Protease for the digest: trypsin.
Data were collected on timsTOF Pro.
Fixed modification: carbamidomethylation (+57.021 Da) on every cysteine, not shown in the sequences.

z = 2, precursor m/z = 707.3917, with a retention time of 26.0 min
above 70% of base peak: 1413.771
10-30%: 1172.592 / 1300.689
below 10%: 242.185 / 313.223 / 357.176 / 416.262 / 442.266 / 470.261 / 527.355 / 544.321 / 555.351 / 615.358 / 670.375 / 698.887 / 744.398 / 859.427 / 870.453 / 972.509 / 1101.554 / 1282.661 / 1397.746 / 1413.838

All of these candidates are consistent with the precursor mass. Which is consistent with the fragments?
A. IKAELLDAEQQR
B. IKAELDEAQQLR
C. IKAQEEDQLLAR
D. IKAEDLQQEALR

Final answer: B, IKAELDEAQQLR. Matching the b and y ions to the spectrum gives 9 for A, 15 for B, 5 for C and 9 for D.

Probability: 99%
Fragment assignments: {"y(3)+": 416.262, "y(4)+": 544.321, "y(5)+": 615.358, "y(6)+": 744.398, "y(7)+": 859.427, "y(8)+": 972.509, "y(9)+": 1101.554, "y(10)+": 1172.592, "y(11)+": 1300.689, "b(2)+": 242.185, "b(3)+": 313.223, "b(4)+": 442.266, "b(5)+": 555.351, "b(6)+": 670.375, "b(8)+": 870.453, "y(11)-H2O+": 1282.661, "a(5)+": 527.355, "prec+": 1413.771}